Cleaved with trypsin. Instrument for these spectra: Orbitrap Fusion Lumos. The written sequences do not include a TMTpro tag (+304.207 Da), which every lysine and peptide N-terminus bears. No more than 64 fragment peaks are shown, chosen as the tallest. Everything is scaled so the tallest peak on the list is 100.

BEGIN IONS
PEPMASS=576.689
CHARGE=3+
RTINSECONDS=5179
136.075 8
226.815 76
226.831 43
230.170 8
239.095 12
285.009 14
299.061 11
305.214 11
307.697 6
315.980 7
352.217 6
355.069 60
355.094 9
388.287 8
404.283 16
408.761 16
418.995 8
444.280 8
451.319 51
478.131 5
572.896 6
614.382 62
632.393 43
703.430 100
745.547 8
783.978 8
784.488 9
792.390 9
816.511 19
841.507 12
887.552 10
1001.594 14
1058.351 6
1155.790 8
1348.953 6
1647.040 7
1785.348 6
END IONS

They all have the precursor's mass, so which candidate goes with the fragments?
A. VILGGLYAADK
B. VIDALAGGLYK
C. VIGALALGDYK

VIDALAGGLYK (B). Ion matches (b and y): 2 for A, 11 for B and 4 for C.

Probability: 99%
Annotated peaks: 451.319 [y1] | 614.382 [y2] | 307.697 [y2 2+] | 784.488 [y4] | 841.507 [y5] | 404.283 [b1] | 632.393 [b3] | 703.430 [b4] | 816.511 [b5] | 887.552 [b6] | 1001.594 [b8] | 136.075 [immonium Y] | 305.214 [cleaved tag]